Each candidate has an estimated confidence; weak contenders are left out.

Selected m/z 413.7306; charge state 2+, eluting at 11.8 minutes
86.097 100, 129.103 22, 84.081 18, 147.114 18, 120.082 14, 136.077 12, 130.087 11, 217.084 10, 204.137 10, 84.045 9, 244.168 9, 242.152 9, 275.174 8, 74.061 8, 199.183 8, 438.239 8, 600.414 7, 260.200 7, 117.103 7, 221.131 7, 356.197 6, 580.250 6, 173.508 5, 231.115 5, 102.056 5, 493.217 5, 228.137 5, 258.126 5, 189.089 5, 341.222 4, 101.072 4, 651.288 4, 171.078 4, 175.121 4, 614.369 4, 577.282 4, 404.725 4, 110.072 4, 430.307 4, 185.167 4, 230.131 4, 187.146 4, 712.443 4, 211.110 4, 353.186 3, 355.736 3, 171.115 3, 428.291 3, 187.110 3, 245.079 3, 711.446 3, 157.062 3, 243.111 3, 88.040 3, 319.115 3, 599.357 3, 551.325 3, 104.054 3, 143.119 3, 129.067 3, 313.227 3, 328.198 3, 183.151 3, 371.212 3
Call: QFIYAGK (99%)
PTMs: none; Formula: C40H59N9O10; Calculated mass: 825.4385 Da; Organism: Saccharomyces cerevisiae; Neutral mass: 825.447 Da; Residues whose order the peaks leave open: Q1-F2
Fragment assignments: 147.114 [y1] | 204.137 [y2] | 275.174 [y3] | 438.239 [y4] | 551.325 [y5] | 129.103 [y1-H2O] | 130.087 [y1-NH3] | 187.110 [y2-NH3] | 211.110 [y4-NH3^2] | 258.126 [b2-H2O] | 371.212 [b3-H2O] | 101.072 [a1] | 404.725 [p-H2O^2] | 129.067 [AG internal] | 84.045 [imm Q-NH3] | 84.081 [imm K-NH3] | 86.097 [imm L/I] | 120.082 [imm F] | 136.077 [imm Y]

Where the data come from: The sample originates from Saccharomyces cerevisiae. The sample: method: nano C18 LC, Orbitrap Fusion DDA, label-free. The digestion used trypsin. Which fragmentation method? HCD.